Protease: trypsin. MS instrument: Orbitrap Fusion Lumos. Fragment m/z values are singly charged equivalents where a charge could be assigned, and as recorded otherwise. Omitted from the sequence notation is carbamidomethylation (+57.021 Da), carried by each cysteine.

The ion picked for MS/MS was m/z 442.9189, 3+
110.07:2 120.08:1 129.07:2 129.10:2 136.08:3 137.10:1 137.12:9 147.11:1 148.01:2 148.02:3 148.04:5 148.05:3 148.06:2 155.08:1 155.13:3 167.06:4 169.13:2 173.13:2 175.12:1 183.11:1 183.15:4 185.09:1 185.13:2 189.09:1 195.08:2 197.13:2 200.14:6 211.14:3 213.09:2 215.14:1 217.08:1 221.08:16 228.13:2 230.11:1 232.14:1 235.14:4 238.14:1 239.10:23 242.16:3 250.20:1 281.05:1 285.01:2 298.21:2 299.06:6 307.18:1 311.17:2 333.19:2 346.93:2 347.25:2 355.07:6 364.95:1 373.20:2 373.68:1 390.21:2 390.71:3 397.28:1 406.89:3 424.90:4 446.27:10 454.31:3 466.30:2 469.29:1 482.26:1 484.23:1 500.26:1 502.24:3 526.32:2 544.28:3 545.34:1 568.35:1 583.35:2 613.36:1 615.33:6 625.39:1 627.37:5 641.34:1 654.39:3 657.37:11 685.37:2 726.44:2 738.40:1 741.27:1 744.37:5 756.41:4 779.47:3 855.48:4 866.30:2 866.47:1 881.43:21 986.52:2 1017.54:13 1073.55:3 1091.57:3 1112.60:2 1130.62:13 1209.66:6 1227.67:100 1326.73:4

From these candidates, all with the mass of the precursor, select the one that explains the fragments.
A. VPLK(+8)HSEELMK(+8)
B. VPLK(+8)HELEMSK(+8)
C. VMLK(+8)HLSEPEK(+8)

Final answer: B, VPLK(+8)HELEMSK(+8). Count the b and y ions that match: 7 for A, 10 for B and 2 for C.

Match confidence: confident, 99%
Fragment ions:
ion	m/z
H immonium	110.07
y1-H2O+	137.12
y1+	155.13
a2+	169.13
PL-CO internal	183.15
b2+	197.13
PL internal	211.14
y2+	242.16
LK(+8) internal	250.20
PLK(+8) internal	347.25
y3+	373.20
y4-H2O+	484.23
y8-H2O++	500.26
y4+	502.24
PLK(+8)HE internal	613.36
PLK(+8)HEL internal	726.44
y6+	744.37
y7+	881.43
y8+	1017.54
y9-H2O+	1112.60
y9+	1130.62
y10-H2O+	1209.66
y10+	1227.67
prec+	1326.73